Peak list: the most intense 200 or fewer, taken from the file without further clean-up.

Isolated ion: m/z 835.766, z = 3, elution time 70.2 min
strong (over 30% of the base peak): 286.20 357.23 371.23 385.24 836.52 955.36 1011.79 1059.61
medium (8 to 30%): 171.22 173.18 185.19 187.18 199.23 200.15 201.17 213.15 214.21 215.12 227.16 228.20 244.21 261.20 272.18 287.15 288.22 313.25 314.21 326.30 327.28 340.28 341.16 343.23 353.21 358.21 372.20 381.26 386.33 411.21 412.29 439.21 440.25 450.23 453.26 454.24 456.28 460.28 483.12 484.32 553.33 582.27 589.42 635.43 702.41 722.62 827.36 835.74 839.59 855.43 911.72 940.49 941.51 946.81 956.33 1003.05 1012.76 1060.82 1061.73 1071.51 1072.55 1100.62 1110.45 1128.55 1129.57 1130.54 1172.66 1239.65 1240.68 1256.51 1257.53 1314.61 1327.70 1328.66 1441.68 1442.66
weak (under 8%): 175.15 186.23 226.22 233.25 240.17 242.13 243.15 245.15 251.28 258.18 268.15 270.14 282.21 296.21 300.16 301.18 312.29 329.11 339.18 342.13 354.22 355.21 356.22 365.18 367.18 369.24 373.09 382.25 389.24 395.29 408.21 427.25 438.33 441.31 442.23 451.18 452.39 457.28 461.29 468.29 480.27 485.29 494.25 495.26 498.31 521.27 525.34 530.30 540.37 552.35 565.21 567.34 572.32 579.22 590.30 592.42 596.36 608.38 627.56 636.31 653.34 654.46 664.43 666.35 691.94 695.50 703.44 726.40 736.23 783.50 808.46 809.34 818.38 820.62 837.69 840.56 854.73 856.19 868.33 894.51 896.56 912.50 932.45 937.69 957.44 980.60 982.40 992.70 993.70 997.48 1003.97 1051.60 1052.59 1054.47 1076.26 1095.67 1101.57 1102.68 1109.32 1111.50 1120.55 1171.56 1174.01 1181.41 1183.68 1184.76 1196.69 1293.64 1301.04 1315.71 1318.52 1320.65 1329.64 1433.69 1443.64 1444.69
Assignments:
- 171.22: b2
- 258.18: a3
- 261.20: y2
- 268.15: b3-H2O
- 286.20: b3
- 367.18: b4-H2O
- 371.23: y3-H2O
- 385.24: b4
- 386.33: b4 M+1
- 389.24: y3
- 442.23: y4-H2O
- 460.28: y4
- 461.29: y4 M+1
- 484.32: b5
- 485.29: b5 M+1
- 572.32: y5-NH3
- 664.43: y12(2+)
- 702.41: y6
- 783.50: b16(2+)
- 894.51: b9
- 911.72: y17(2+)
- 940.49: y8
- 941.51: y8 M+1
- 955.36: y18(2+)
- 1011.79: y19(2+)
- 1071.51: y9
- 1128.55: y10
- 1129.57: y10 M+1
- 1196.69: y23(2+)
- 1239.65: y11-NH3
- 1240.68: y11-NH3 M+1
- 1327.70: y12
- 1328.66: y12 M+1
- 1441.68: y13
- 1442.66: y13 M+1
Leading candidate: IGDVVLSID(-18.01)GINAQGMTHLEAQNK
Conf.: favoured
Not ruled out: -
Measured neutral mass: 2504.276 Da

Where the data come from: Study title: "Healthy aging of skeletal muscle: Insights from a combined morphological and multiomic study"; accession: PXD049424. The material is from Homo sapiens. Experimental condition: material: skeletal muscle biopsy; clinical group: healthy (no neuromuscular disorder); extract: whole tissue protein lysate, tryptic digest. Proteins were digested with trypsin. Fragmentation was carried out by HCD, with Orbitrap Fusion Lumos as the instrument. The fragment scans are low resolution (about ±0.5 m/z).